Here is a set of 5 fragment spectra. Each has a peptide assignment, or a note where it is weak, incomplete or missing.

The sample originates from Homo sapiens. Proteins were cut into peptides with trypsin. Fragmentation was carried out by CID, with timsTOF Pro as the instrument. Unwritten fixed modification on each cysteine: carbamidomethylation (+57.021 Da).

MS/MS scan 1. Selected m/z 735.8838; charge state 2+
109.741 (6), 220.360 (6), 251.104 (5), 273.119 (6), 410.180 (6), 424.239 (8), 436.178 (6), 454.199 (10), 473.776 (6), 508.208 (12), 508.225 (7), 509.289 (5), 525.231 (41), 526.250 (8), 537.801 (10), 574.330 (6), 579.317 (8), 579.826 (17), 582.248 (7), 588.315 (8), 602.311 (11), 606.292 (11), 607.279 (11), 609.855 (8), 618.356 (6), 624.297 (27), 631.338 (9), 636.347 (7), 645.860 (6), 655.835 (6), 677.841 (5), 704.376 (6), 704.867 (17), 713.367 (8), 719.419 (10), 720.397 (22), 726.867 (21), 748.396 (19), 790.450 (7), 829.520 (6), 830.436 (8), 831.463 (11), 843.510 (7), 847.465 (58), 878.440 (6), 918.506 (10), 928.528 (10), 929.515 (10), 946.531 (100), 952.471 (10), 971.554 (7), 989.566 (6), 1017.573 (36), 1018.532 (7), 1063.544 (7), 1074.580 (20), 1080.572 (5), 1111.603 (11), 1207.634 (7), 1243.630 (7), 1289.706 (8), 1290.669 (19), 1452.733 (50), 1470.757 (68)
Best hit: AVSFKSQVVAGTNY [0.99]
Calculated mass: 1469.7514 Da
Peak annotations:
109.741 6 unknown
220.360 6 unknown
251.104 5 unknown
273.119 6 int(GTN)
410.180 6 unknown
424.239 8 b8(2+)
436.178 6 y4-18
454.199 10 y4
473.776 6 b9(2+)
508.208 12 y5-17
508.225 7 unknown
509.289 5 b10(2+)
525.231 41 y5
526.250 8 unknown
537.801 10 b11(2+)
574.330 6 unknown
579.317 8 b12-18(2+)
579.826 17 unknown
582.248 7 unknown
588.315 8 b12(2+)
602.311 11 unknown
606.292 11 y6-18
607.279 11 y6-17
609.855 8 unknown
618.356 6 unknown
624.297 27 y6
631.338 9 unknown
636.347 7 b13-18(2+)
645.860 6 unknown
655.835 6 unknown
677.841 5 unknown
704.376 6 unknown
704.867 17 unknown
713.367 8 unknown
719.419 10 unknown
720.397 22 unknown
726.867 21 parent-18(2+)
748.396 19 b7
790.450 7 unknown
829.520 6 unknown
830.436 8 b8-17
831.463 11 unknown
843.510 7 unknown
847.465 58 b8
878.440 6 unknown
918.506 10 unknown
928.528 10 b9-18
929.515 10 b9-17
946.531 100 b9
952.471 10 unknown
971.554 7 unknown
989.566 6 unknown
1017.573 36 b10
1018.532 7 unknown
1063.544 7 unknown
1074.580 20 b11
1080.572 5 unknown
1111.603 11 unknown
1207.634 7 unknown
1243.630 7 unknown
1289.706 8 b13
1290.669 19 unknown
1452.733 50 unknown
1470.757 68 parent

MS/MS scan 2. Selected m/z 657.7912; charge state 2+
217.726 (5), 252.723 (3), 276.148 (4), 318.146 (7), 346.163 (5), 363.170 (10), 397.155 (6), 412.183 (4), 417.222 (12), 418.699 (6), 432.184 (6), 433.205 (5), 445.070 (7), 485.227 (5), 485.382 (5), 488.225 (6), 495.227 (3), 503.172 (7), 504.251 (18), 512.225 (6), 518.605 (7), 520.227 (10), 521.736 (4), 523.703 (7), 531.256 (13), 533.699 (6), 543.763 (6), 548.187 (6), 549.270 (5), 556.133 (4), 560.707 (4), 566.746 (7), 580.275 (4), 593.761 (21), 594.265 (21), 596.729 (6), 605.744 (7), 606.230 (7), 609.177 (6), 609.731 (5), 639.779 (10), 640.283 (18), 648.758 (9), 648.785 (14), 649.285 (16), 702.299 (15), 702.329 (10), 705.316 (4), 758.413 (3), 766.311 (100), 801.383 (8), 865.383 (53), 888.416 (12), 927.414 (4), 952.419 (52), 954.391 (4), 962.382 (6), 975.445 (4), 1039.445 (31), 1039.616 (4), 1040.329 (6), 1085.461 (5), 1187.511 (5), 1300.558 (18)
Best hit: GAFSSVS[Formyl]M[Oxidation]SGGAGR [0.90]
Calculated mass: 1313.5670 Da
Peak annotations:
217.726 5 unknown
252.723 3 unknown
276.148 4 unknown
318.146 7 unknown
346.163 5 unknown
363.170 10 b4
397.155 6 unknown
412.183 4 unknown
417.222 12 y5
418.699 6 unknown
432.184 6 b5-18
433.205 5 unknown
445.070 7 unknown
485.227 5 unknown
485.382 5 unknown
488.225 6 y11-64(2+)
495.227 3 unknown
503.172 7 unknown
504.251 18 y6
512.225 6 unknown
518.605 7 unknown
520.227 10 y11(2+)
521.736 4 unknown
523.703 7 unknown
531.256 13 b6-18
533.699 6 unknown
543.763 6 unknown
548.187 6 unknown
549.270 5 b6
556.133 4 unknown
560.707 4 unknown
566.746 7 unknown
580.275 4 unknown
593.761 21 y12(2+)
594.265 21 y12(2+) iso1
596.729 6 unknown
605.744 7 unknown
606.230 7 unknown
609.177 6 unknown
609.731 5 unknown
639.779 10 unknown
640.283 18 unknown
648.758 9 unknown
648.785 14 parent-18(2+)
649.285 16 parent-17(2+)
702.299 15 unknown
702.329 10 unknown
705.316 4 unknown
758.413 3 unknown
766.311 100 y8
801.383 8 y9-64
865.383 53 y9
888.416 12 y10-64
927.414 4 unknown
952.419 52 y10
954.391 4 unknown
962.382 6 unknown
975.445 4 y11-64
1039.445 31 y11
1039.616 4 unknown
1040.329 6 unknown
1085.461 5 unknown
1187.511 5 unknown
1300.558 18 unknown

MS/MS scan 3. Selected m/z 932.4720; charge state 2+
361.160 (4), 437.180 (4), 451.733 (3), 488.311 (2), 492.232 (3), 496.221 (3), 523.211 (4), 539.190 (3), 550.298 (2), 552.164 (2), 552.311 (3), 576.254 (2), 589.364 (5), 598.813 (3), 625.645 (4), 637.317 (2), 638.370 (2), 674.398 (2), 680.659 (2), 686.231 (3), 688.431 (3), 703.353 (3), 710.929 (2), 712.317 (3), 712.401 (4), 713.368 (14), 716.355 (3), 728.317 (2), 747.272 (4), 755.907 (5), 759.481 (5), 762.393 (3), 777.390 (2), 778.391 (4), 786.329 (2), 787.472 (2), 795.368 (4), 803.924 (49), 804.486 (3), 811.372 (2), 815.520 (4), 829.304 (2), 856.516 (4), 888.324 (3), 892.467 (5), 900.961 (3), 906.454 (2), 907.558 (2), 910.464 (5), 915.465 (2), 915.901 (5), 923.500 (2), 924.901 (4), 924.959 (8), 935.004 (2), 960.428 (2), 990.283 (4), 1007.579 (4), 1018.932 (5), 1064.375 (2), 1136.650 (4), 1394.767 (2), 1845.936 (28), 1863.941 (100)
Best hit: QEPSQGTT[Formyl]TFAVTSILR [0.30]; QEPS[Formyl]QGTTTFAVTSILR [0.05]
Too few site-determining ions to place the modification firmly.
Peak annotations, taking the likeliest candidate:
361.160 4 unknown
437.180 4 unknown
451.733 3 unknown
488.311 2 y4
492.232 3 unknown
496.221 3 unknown
523.211 4 unknown
539.190 3 unknown
550.298 2 unknown
552.164 2 unknown
552.311 3 unknown
576.254 2 unknown
589.364 5 y5
598.813 3 unknown
625.645 4 unknown
637.317 2 unknown
638.370 2 unknown
674.398 2 unknown
680.659 2 unknown
686.231 3 unknown
688.431 3 y6
703.353 3 y13-17(2+)
710.929 2 unknown
712.317 3 unknown
712.401 4 unknown
713.368 14 unknown
716.355 3 unknown
728.317 2 b7
747.272 4 unknown
755.907 5 unknown
759.481 5 y7
762.393 3 unknown
777.390 2 unknown
778.391 4 unknown
786.329 2 unknown
787.472 2 unknown
795.368 4 unknown
803.924 49 y15(2+)
804.486 3 unknown
811.372 2 unknown
815.520 4 unknown
829.304 2 unknown
856.516 4 unknown
888.324 3 unknown
892.467 5 unknown
900.961 3 unknown
906.454 2 unknown
907.558 2 unknown
910.464 5 unknown
915.465 2 unknown
915.901 5 unknown
923.500 2 unknown
924.901 4 unknown
924.959 8 unknown
935.004 2 unknown
960.428 2 unknown
990.283 4 unknown
1007.579 4 y9
1018.932 5 unknown
1064.375 2 unknown
1136.650 4 y10
1394.767 2 unknown
1845.936 28 unknown
1863.941 100 parent

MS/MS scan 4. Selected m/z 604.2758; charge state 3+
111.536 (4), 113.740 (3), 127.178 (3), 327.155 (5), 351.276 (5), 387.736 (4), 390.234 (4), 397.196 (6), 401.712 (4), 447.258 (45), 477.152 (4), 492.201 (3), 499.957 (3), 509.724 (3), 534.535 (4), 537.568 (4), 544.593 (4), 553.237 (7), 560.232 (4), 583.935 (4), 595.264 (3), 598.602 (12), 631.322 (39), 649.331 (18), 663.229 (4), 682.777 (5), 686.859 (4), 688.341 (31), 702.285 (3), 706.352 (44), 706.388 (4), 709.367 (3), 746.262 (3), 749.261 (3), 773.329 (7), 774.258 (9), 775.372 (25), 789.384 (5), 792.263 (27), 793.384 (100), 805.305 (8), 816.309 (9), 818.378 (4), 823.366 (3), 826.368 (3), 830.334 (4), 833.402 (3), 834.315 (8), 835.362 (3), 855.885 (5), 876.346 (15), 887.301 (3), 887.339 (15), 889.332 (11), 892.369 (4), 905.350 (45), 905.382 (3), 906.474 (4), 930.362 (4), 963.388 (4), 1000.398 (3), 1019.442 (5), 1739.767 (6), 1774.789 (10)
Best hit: no confident match

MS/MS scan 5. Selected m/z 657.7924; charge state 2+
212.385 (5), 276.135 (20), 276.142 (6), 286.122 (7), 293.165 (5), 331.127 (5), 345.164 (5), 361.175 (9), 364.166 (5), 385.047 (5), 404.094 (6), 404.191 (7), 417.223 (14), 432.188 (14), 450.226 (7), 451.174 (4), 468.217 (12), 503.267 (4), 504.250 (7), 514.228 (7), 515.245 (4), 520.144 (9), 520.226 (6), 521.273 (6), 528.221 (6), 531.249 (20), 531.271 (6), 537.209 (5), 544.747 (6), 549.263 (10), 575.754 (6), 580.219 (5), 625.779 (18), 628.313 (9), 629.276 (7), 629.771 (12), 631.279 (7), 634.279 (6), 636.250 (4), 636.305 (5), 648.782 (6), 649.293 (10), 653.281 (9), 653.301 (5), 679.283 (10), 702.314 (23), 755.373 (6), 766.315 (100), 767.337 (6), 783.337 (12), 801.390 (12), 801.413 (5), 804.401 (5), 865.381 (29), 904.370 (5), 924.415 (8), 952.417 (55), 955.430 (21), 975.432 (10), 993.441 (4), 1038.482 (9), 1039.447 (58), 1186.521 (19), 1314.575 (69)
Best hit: GAFSSVSM[Oxidation]S[Formyl]GGAGR [0.80]; GAFSSVS[Formyl]M[Oxidation]SGGAGR [0.10]
Too few site-determining ions to place the modification firmly.
Peak annotations, taking the likeliest candidate:
212.385 5 unknown
276.135 20 b3
276.142 6 unknown
286.122 7 unknown
293.165 5 unknown
331.127 5 unknown
345.164 5 unknown
361.175 9 unknown
364.166 5 unknown
385.047 5 unknown
404.094 6 unknown
404.191 7 unknown
417.223 14 y5
432.188 14 b5-18
450.226 7 unknown
451.174 4 unknown
468.217 12 unknown
503.267 4 unknown
504.250 7 unknown
514.228 7 y6-18
515.245 4 unknown
520.144 9 unknown
520.226 6 y11(2+)
521.273 6 a6
528.221 6 unknown
531.249 20 b6-18
531.271 6 unknown
537.209 5 unknown
544.747 6 unknown
549.263 10 b6
575.754 6 unknown
580.219 5 unknown
625.779 18 unknown
628.313 9 unknown
629.276 7 y13(2+)
629.771 12 unknown
631.279 7 unknown
634.279 6 unknown
636.250 4 unknown
636.305 5 b7
648.782 6 parent-18(2+)
649.293 10 unknown
653.281 9 unknown
653.301 5 unknown
679.283 10 y7
702.314 23 y8-64
755.373 6 unknown
766.315 100 y8
767.337 6 unknown
783.337 12 b8
801.390 12 y9-64
801.413 5 unknown
804.401 5 unknown
865.381 29 y9
904.370 5 unknown
924.415 8 unknown
952.417 55 y10
955.430 21 unknown
975.432 10 unknown
993.441 4 unknown
1038.482 9 unknown
1039.447 58 y11
1186.521 19 y12
1314.575 69 parent